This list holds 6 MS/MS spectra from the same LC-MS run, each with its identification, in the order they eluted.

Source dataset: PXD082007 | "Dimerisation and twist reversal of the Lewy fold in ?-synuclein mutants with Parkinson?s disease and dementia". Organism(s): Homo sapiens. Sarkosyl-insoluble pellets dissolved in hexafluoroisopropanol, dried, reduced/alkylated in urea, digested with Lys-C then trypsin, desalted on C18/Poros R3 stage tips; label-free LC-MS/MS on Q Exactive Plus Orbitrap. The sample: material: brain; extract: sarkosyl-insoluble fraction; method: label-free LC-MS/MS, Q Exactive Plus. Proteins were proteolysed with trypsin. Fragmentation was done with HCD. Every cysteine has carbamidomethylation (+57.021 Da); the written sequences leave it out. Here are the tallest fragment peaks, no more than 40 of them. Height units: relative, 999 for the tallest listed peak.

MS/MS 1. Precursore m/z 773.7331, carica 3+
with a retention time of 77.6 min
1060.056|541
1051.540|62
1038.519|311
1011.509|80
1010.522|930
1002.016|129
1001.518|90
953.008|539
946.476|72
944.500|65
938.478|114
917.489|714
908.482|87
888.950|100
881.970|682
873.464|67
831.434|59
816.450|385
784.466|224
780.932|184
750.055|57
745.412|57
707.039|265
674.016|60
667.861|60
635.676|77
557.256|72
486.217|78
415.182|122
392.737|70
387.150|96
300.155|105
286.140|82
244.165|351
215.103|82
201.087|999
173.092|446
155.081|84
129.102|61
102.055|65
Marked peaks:
m/z 102.055: Imm-E
m/z 129.102: y1-H2O+
m/z 173.092: a2+
m/z 201.087: b2+
m/z 215.103: int VD
m/z 244.165: y2+
m/z 286.140: int VDA
m/z 300.155: b3+
m/z 392.737: y7++
m/z 415.182: b4+
m/z 486.217: b5+
m/z 557.256: b6+
m/z 674.016: y19+++
m/z 707.039: y20+++
m/z 745.412: y13++
m/z 750.055: y21+++
m/z 780.932: y14++
m/z 784.466: y7+
m/z 816.450: y15++
m/z 873.464: y16-NH3++
m/z 881.970: y16++
m/z 908.482: y17-H2O++
m/z 917.489: y17++
m/z 944.500: y18-NH3++
m/z 953.008: y18++
m/z 1001.518: y19-H2O++
m/z 1002.016: y19-NH3++
m/z 1010.522: y19++
m/z 1038.519: b20++
m/z 1051.540: y20-NH3++
m/z 1060.056: y20++
Sequence: AEVDAAMAARPHSIDGRVVEPK
Match confidence: fairly confident
Backbone bonds with an ion: 11 of 21

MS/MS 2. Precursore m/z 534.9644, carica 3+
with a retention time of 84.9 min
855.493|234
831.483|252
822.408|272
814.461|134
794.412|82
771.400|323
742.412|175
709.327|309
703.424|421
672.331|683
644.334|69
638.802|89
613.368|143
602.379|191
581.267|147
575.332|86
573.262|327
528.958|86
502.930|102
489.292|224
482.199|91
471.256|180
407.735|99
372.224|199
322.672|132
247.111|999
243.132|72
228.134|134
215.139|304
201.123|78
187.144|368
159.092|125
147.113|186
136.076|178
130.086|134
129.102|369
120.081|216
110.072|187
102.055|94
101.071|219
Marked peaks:
m/z 101.071: Imm-Q
m/z 102.055: Imm-E
m/z 129.102: y1-H2O+
m/z 130.086: y1-NH3+
m/z 147.113: y1+
m/z 159.092: Imm-W
m/z 407.735: y6-NH3++
m/z 489.292: y3+
m/z 528.958: p-NH3+++
m/z 573.262: b5+
m/z 602.379: y4+
m/z 644.334: a6+
m/z 672.331: b6+
m/z 703.424: y5+
m/z 771.400: b7+
m/z 814.461: y6-NH3+
m/z 831.483: y6+
Sequence: ADRTEVVQTLWRK as its M+1 isotope
Match confidence: confident
Backbone bonds with an ion: 7 of 12

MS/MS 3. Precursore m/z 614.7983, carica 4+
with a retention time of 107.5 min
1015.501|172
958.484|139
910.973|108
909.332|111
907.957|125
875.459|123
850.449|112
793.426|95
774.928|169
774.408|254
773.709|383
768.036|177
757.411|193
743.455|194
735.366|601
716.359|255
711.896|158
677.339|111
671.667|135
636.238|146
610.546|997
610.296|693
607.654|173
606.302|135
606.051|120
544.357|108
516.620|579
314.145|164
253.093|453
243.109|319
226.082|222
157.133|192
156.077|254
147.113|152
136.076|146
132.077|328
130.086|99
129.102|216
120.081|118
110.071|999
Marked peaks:
m/z 110.071: Imm-H
m/z 120.081: Imm-F
m/z 129.102: y1-H2O+
m/z 130.086: y1-NH3+
m/z 147.113: y1+
m/z 253.093: b2+
m/z 516.620: y14+++
m/z 607.654: y17+++
m/z 610.296: p-H2O++++
m/z 610.546: p-NH3++++
m/z 636.238: b6+
m/z 716.359: y20+++
m/z 735.366: y21+++
m/z 773.709: y22+++
m/z 875.459: y16++
m/z 909.332: b9+
m/z 910.973: y17++
Sequence: HN[+0.9840]GPNDASDGTVRLRGLPFGCSK
Match confidence: fairly confident
Backbone bonds with an ion: 7 of 22

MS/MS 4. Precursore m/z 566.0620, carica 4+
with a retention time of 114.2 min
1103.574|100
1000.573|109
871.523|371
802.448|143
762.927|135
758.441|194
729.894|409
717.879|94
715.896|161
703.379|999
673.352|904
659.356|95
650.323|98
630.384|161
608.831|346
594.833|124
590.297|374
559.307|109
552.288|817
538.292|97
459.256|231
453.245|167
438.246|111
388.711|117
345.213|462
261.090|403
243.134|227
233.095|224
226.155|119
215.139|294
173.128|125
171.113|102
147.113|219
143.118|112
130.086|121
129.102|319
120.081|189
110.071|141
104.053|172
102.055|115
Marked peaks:
m/z 102.055: Imm-E
m/z 104.053: Imm-M
m/z 110.071: Imm-H
m/z 129.102: y1-H2O+
m/z 130.086: y1-NH3+
m/z 147.113: y1+
m/z 215.139: a2+
m/z 243.134: b2+
m/z 345.213: y3+
m/z 459.256: y4+
m/z 559.307: b10++
m/z 590.297: y5+
m/z 673.352: b13++
m/z 703.379: y6+
m/z 729.894: b14++
m/z 802.448: y7+
Sequence: LEPGSRHQLVGGNLVIMNPTK as its M+1 isotope
Match confidence: fairly confident
Backbone bonds with an ion: 9 of 20

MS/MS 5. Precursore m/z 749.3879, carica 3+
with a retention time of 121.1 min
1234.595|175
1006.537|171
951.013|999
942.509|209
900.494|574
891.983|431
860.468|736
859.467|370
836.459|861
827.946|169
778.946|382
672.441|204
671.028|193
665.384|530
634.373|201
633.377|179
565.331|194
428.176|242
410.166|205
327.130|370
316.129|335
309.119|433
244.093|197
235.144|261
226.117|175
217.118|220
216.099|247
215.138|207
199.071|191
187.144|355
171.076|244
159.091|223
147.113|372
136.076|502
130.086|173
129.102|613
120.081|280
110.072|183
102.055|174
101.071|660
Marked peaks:
m/z 101.071: Imm-Q
m/z 102.055: a1+
m/z 129.102: y1-H2O+
m/z 130.086: y1-NH3+
m/z 147.113: y1+
m/z 159.091: Imm-W
m/z 187.144: int IT-CO
m/z 199.071: b2-H2O+
m/z 215.138: int IT
m/z 216.099: int SQ
m/z 244.093: int QD
m/z 327.130: b3-H2O+
m/z 428.176: b4-H2O+
m/z 565.331: y9++
m/z 665.384: y11++
m/z 672.441: y6+
m/z 778.946: y13++
m/z 827.946: y14-NH3++
m/z 836.459: y14++
m/z 891.983: y15-NH3++
m/z 900.494: y15++
m/z 942.509: y16-NH3++
m/z 951.013: y16++
m/z 1006.537: y17-NH3++
Sequence: ESQTQDNITVRWDLGLNKK as its M+1 isotope
Match confidence: fairly confident
Backbone bonds with an ion: 8 of 18

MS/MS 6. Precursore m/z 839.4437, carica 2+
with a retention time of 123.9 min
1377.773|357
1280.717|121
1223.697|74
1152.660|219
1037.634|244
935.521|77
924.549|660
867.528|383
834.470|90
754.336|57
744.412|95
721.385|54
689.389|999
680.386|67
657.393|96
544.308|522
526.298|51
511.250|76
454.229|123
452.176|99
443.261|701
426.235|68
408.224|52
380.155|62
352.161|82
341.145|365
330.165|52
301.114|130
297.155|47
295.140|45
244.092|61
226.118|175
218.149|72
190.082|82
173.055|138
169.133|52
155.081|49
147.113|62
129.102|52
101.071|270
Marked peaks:
m/z 101.071: Imm-Q
m/z 129.102: y1-H2O+
m/z 147.113: y1+
m/z 155.081: int PG
m/z 173.055: b2+
m/z 218.149: y2+
m/z 226.118: int QP
m/z 244.092: int DQ
m/z 297.155: int PQA
m/z 301.114: b3+
m/z 341.145: int DQP
m/z 380.155: b4-H2O+
m/z 426.235: y4-NH3+
m/z 443.261: y4+
m/z 454.229: int PGADL
m/z 511.250: int PGADLG
m/z 526.298: y5-H2O+
m/z 544.308: y5+
m/z 657.393: y6+
m/z 680.386: y14-H2O++
m/z 689.389: y14++
m/z 744.412: y15-H2O++
m/z 754.336: b8+
m/z 867.528: y8+
m/z 924.549: y9+
m/z 1037.634: y10+
m/z 1152.660: y11+
m/z 1223.697: y12+
m/z 1280.717: y13+
m/z 1377.773: y14+
Sequence: GDQPGADLGPLITPQAK
Match confidence: confident
Backbone bonds with an ion: 13 of 16